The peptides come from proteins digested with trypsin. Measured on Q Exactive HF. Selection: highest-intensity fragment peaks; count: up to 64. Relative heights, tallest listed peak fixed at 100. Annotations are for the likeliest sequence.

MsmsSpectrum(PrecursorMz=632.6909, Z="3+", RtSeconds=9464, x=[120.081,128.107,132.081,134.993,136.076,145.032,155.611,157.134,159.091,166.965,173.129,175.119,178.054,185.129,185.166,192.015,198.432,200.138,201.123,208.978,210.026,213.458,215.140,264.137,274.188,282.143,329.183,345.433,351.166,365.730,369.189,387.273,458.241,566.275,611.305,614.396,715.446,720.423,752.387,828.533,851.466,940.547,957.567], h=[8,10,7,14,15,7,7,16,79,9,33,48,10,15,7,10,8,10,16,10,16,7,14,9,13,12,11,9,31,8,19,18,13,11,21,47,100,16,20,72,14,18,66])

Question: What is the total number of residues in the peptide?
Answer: It contains 17 residues.

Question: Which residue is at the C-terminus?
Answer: Arginine, symbol R.

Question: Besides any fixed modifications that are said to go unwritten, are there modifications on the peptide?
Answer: No, there is none to report.

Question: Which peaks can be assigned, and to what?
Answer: y1 +R = 175.12, y2 +V = 274.19, y3 +L = 387.27, y5 +NL = 614.40, y6 +T = 715.45, y7 +L = 828.53, y8 +E = 957.57, b2 +VT = 201.12, b4 +WA = 458.24, y8-NH3 = 940.55, b3-H2O = 369.19, a2 = 173.13, int(LT) = 215.14, int(PPS) = 282.14, int(LTN) = 329.18, int(PPSSIE) = 611.31, immonium W = 159.09

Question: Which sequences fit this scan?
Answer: VTWAPPSSIELTNLLVR
Estimated confidence: confident, 99%

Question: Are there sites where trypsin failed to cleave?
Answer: Missed cleavages: none.

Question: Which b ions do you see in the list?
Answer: b2 and b4.

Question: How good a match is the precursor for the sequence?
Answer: Theoretical m/z = 632.6912, thus error = -0.4 ppm.